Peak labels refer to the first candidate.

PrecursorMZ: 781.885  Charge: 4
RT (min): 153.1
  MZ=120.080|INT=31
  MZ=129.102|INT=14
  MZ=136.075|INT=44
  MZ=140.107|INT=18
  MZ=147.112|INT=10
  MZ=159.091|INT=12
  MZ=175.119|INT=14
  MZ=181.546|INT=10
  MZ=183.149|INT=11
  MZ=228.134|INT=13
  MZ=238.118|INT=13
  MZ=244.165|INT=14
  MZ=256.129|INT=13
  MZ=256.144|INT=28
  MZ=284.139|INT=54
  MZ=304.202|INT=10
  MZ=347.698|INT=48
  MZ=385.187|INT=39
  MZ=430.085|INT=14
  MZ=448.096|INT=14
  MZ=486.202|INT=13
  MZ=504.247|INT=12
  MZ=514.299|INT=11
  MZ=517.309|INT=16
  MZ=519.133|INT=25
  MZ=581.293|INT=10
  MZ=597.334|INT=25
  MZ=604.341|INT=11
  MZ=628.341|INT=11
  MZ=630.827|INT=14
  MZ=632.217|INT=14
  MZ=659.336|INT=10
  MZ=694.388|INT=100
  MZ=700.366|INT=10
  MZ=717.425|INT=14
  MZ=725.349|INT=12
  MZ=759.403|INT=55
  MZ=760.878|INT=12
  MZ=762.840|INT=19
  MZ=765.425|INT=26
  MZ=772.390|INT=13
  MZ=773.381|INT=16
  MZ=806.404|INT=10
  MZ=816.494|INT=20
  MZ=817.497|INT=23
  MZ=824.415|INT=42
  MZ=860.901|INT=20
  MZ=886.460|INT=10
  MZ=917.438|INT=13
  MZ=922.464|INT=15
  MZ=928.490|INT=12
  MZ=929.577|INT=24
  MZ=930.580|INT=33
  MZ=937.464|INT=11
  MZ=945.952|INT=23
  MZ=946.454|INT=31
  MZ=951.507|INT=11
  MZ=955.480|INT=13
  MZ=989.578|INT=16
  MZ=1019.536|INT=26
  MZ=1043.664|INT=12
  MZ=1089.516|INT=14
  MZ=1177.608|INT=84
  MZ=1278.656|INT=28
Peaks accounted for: 175.119 -> y1, 597.334 -> y5, 694.388 -> y6, 347.698 -> y6^2, 765.425 -> y7, 928.490 -> y8, 824.415 -> b6, 946.454 -> b16^2, 806.404 -> b6-H2O, 514.299 -> internal PVLGF, 120.080 -> Imm-F, 136.075 -> Imm-Y
Likeliest peptide: HQC[Carbamidomethyl]VK[Carboxymethyl]LNDGHFMPVLGFGTYAPPEVPR
ID confidence: doubtful, 35%
Observed mass: 3123.511 Da

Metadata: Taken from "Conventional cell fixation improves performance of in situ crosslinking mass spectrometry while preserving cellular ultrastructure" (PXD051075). The study covers Escherichia coli and Homo sapiens. Sample details: strain: A549; material: cells; treatment: no fixation; dose: 1 mM labeling reagent; time: 30 min labeling; medium: Ham's F-12K with 10% FBS. Digestion enzyme: trypsin. How were the spectra acquired? On Orbitrap Eclipse, using HCD.